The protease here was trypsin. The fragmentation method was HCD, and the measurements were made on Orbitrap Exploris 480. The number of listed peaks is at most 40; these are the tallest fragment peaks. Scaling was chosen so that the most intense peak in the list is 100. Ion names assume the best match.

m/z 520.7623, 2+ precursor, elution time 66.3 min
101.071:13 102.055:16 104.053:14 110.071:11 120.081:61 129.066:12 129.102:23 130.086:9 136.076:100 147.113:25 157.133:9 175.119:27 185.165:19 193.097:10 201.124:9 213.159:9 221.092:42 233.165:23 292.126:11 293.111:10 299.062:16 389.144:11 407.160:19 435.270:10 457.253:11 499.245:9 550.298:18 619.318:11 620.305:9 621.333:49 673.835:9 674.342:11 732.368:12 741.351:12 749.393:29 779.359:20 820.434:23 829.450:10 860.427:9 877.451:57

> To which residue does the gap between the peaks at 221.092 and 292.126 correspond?
Subtraction gives 71.034, which matches the residue mass of alanine (A) (71.037).

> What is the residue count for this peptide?
Peptide length = 9 residues.

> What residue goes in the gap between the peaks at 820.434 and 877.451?
The interval measures 57.017 and matches glycine (G), residue mass 57.021.

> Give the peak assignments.
y1 = 175.12, y3 = 435.27, y4 = 550.30, y5 = 621.33, y6 = 749.39, y7 = 820.43, y8 = 877.45, b2 = 221.09, b3 = 292.13, y6-17 = 732.37, y8-17 = 860.43, a2 = 193.10, internal GA = 129.07, Imm-Q = 101.07, Imm-F = 120.08, Imm-Y = 136.08

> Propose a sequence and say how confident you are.
YGAQADIFR (confidence 0.99)

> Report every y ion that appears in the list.
y1, y3, y4, y5, y6, y7 and y8.